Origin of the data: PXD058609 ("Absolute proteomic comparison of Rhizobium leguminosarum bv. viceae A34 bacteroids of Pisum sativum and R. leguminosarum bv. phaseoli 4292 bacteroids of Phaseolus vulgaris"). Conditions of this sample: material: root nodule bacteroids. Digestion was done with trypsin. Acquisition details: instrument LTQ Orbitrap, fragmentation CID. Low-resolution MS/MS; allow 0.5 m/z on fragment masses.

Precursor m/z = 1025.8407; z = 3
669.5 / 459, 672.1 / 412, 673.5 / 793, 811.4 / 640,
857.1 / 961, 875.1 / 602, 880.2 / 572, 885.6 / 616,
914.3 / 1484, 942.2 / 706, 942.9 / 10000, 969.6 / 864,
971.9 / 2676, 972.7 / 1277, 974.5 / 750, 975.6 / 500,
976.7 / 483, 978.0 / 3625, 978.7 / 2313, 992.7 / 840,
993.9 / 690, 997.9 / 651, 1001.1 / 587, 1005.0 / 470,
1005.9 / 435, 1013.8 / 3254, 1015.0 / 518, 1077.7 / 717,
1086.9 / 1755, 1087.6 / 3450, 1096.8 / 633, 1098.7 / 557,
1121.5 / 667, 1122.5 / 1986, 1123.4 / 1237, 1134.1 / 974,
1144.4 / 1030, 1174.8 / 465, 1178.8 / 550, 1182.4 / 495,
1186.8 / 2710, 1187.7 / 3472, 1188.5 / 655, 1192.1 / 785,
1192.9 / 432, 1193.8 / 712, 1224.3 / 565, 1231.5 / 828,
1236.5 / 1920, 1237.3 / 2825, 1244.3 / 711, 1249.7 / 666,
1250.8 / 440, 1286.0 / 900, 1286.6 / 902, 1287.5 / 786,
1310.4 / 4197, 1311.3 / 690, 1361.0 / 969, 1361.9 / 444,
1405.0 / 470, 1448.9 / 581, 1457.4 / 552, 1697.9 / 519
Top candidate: AVGQTFVEAFAAGDC[Carbamidomethyl]QVILTSVGDHGNVGR 90%
PTMs: carbamidomethylation on C15; Formula: C132H207N39O44S; Precursor mass error: +4.0 ppm; Share of listed intensity explained: 44%; Bonds covered: 12 of 29; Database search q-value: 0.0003; Precursor neutral mass: 3074.500 Da; Order taken from the database: A1-Q4, D14-L19, T20-V22, G23-R30
Identified fragments:
811.4  y8
914.3  y17^2
942.9  y18^2
978.0  y19^2
1013.8  y20^2
1086.9  y21^2
1098.7  y11
1121.5  b11
1122.5  y22^2
1186.8  y23^2
1236.5  y24^2
1249.7  b13
1250.8  b13 13C
1310.4  y25^2
1361.0  y26^2